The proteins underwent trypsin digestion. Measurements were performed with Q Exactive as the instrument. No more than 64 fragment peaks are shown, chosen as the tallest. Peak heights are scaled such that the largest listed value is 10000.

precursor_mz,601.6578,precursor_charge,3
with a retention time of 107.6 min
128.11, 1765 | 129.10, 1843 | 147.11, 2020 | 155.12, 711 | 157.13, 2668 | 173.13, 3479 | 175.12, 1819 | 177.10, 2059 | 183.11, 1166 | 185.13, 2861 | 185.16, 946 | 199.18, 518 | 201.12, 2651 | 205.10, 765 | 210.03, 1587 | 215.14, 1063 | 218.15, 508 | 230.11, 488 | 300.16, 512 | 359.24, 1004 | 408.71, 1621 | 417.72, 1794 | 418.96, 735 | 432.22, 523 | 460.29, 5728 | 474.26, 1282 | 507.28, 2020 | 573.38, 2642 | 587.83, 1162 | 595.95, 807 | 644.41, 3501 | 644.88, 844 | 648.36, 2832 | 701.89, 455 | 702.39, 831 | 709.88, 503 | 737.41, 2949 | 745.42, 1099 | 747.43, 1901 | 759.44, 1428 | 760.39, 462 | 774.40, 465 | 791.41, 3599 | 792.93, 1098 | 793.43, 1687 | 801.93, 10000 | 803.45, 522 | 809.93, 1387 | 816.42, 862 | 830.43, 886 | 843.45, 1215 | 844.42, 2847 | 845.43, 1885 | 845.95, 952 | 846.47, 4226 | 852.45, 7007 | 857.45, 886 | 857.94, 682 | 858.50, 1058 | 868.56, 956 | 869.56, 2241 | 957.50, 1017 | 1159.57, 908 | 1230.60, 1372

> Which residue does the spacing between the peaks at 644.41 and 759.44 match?
With a residue mass of 115.03, aspartate (D) matches the gap of 115.03.

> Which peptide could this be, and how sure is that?
VTEADRTAISDAITALR [99%]

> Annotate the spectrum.
175.12	y1
359.24	y3
460.29	y4
573.38	y5
644.41	y6
759.44	y7
846.47	y8
701.89	y13++
737.41	y14++
801.93	y15++
852.45	y16++
201.12	b2
844.42	b8
957.50	b9
1159.57	b11
1230.60	b12
507.28	y10-NH3++
792.93	y15-H2O++
843.45	y16-H2O++
183.11	b2-H2O
173.13	a2
816.42	a8
157.13	int(AI-CO)
185.13	int(AI)
215.14	int(IT)
300.16	int(DAI)
793.43	y15-H2O++ M+1